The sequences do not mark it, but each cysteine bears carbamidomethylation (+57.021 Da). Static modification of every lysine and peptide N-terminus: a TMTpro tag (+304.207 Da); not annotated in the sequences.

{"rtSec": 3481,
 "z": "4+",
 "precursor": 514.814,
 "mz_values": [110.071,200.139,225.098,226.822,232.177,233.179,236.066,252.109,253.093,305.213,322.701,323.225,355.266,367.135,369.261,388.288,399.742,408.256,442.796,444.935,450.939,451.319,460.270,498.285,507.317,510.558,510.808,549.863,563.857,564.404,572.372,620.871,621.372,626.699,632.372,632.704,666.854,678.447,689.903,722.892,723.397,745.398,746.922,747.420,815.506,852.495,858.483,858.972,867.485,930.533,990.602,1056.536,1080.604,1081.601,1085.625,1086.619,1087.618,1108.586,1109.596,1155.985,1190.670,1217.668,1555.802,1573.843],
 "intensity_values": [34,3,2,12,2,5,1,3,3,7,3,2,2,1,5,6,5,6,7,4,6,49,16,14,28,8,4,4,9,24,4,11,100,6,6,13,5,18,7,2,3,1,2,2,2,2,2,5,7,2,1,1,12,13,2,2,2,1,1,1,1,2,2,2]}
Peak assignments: 451.319: y1 +K, 564.404: y2 +L, 678.447: y3 +N, 815.506: y4 +H, 408.256: y4^2, 930.533: y5 +D, 369.261: b1^2 +K, 442.796: b2^2 +F, 507.317: b3^2 +E, 563.857: b4^2 +I, 621.372: b5^2 +D, 689.903: b6^2 +H, 460.270: b6^3, 746.922: b7^2 +N, 498.285: b7^3, 399.742: y4-NH3^2, 510.558: precursor-NH3^4, 225.098: internal-DH-CO, 252.109: internal-HN, 253.093: internal-DH, 367.135: internal-DHN, 110.071: Imm-H, 305.213: intact tag, 510.808: precursor-NH3^4 iso1, 747.420: b7^2 iso1
Best candidate: KFEIDHNLK
How sure: 0.99
Elemental formula: C76[13C]21H157N17[15N]6O24
Share of listed intensity explained: 69%
Backbone bonds with an ion: 8 of 8
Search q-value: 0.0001
Source protein: Uncharacterized protein (Bd2429, Q6MKG4)
Location: 734-742
Taxon: Bdellovibrio bacteriovorus
Precursor neutral mass: 2055.227 Da
Residues whose order the peaks leave open: none

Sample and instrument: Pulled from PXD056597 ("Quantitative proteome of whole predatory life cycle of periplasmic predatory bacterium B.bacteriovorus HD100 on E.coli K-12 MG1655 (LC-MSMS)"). The sample material stems from Bdellovibrio bacteriovorus HD100. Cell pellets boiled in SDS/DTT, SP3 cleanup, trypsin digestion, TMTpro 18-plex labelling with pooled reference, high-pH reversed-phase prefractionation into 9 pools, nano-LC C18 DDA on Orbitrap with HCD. The protease here was trypsin. Mass spectrometer: Orbitrap Fusion Lumos.